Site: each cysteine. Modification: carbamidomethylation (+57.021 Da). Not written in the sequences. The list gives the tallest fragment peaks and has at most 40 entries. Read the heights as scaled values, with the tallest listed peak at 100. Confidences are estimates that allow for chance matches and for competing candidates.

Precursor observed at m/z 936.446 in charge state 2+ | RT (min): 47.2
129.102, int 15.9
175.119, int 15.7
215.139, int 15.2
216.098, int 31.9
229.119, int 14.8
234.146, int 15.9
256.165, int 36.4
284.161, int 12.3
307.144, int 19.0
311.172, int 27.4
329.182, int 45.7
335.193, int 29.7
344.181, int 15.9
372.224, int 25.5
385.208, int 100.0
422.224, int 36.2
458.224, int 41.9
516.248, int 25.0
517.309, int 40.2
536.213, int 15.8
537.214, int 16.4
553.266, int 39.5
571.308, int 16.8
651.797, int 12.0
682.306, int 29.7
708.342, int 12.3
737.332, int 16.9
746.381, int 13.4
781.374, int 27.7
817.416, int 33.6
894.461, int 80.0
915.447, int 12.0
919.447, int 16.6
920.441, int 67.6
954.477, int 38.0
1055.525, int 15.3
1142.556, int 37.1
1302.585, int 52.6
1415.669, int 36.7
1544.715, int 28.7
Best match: (ac)-ATIELCSTHANDASALR
Confidence: firm
Also possible: none
Mods: acetylation on the N-terminus; Explained intensity: 32%; Cleavages seen: 10 of 16; Protein: Exportin-2 (CSE1L, P55060); Protein positions: 190-206; Taxon: Homo sapiens; Precursor neutral mass: 1870.877 Da; Residues the ladder does not order: A1-I3, N11-D12, A13-L16
Assigned peaks: [(175.119, "y1"), (344.181, "int TIE"), (516.248, "int IELC"), (517.309, "y5"), (651.797, "y12(2+)"), (708.342, "y13(2+)"), (746.381, "y7"), (817.416, "y8"), (954.477, "y9"), (1055.525, "y10"), (1142.556, "y11"), (1302.585, "y12"), (1415.669, "y13"), (1544.715, "y14")]

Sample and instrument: Source species: Homo sapiens. For digestion, trypsin was used. MS/MS fragmentation: HCD.